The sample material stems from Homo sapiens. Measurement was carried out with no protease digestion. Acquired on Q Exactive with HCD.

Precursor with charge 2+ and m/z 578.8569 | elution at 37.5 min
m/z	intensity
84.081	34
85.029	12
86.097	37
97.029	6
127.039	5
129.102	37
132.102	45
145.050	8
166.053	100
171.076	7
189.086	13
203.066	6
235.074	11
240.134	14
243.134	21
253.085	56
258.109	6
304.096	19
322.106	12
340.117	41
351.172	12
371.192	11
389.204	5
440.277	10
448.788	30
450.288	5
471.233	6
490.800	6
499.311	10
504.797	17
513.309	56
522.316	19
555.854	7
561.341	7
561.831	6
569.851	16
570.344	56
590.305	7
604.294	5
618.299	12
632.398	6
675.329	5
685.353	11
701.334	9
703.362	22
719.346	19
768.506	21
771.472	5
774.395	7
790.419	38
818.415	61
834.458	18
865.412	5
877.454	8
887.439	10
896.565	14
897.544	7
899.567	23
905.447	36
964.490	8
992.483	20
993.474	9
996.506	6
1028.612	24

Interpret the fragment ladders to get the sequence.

In neutral form, the 2+ precursor at m/z 578.8569 has a mass of 1155.699 Da.

y series, read from the C-terminus, starting from water plus a proton (19.018):
y1 132.102: +113.084 = L/I
y3 389.204: +257.102 = perhaps A + W, or E + Q (order unknown)
y? 771.472: +382.268 = a stretch that the mass alone does not identify
y? 899.567: +128.095 = K
y? 1028.612: +129.045 = E
From the final y ion to the full peptide (MH+): 128.09 = K

The b ions, taken from the N-terminus, build up from a proton (1.007):
b? 768.506: +767.499 = a stretch that the mass alone does not identify
b? 896.565: +128.059 = Q
From the last b ion up to MH+ less water: 242.13 = perhaps E + L/I, or K + N (order unknown)

b 896.565 plus y 132.102 differs from the neutral mass plus two protons by 129.05 = E

Result: KEK<gap 382.268>QEL, incomplete where a mass is shown. Each L may be isoleucine.

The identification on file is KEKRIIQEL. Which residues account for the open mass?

382.268: RII, 382.269 by calculation
Its calculated mass is 1155.698 Da, and the precursor gives 1155.699.

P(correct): 99%
Peak assignments: immonium K-NH3 at 84.081; immonium L/I at 86.097; y1 at 132.102; b2-H2O at 240.134; y2-H2O at 243.134; y3-H2O at 371.192; y3 at 389.204; b7-NH3++ at 440.277; b7++ at 448.788; y7++ at 450.288; b8-NH3++ at 504.797; b8++ at 513.309; precursor-H2O++ at 569.851; precursor-NH3++ at 570.344; b6 at 768.506; y6 at 771.472; b7 at 896.565; y7 at 899.567; y8 at 1028.612